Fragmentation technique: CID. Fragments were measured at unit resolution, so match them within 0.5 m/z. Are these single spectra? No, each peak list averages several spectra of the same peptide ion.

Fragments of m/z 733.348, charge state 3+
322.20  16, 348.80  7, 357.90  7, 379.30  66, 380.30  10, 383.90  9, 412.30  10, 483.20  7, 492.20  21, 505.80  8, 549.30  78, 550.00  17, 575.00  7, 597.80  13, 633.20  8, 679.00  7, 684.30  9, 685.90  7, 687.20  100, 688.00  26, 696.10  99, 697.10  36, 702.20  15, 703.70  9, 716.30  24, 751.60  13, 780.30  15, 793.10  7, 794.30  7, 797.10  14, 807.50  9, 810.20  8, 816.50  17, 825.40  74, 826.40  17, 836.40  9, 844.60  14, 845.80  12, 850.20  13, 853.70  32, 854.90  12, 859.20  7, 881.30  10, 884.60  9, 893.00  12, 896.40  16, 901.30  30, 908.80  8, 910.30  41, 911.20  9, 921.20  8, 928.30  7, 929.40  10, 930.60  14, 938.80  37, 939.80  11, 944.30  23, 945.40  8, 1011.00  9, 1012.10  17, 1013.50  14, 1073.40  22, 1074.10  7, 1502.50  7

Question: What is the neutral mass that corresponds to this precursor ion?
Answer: In daltons, 2197.022, from (m/z − 1.00728) × 3.

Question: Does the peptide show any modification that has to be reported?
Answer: Modifications to report: none.

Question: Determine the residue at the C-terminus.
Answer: Arginine, written R.

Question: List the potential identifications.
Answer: GPAWANSLFEDNAEFGLGFR 99%

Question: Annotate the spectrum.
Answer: 322.20 y2 | 348.80 y6^2 | 379.30 y3 | 380.30 y3 13C | 412.30 b4 | 483.20 b5 | 492.20 y4 | 505.80 y9^2 | 549.30 y5 | 684.30 b7 | 687.20 b13^2 | 696.10 y6 | 697.10 y6 13C | 751.60 b14^2 | 780.30 b8-NH3 | 816.50 b15-H2O^2 | 825.40 y7 | 826.40 y7 13C | 853.70 b16^2 | 896.40 y8 | 901.30 b17-H2O^2 | 910.30 b17^2 | 938.80 b18^2 | 944.30 b9 | 945.40 b9 13C | 1013.50 y18-H2O^2 | 1073.40 b10 | 1502.50 b14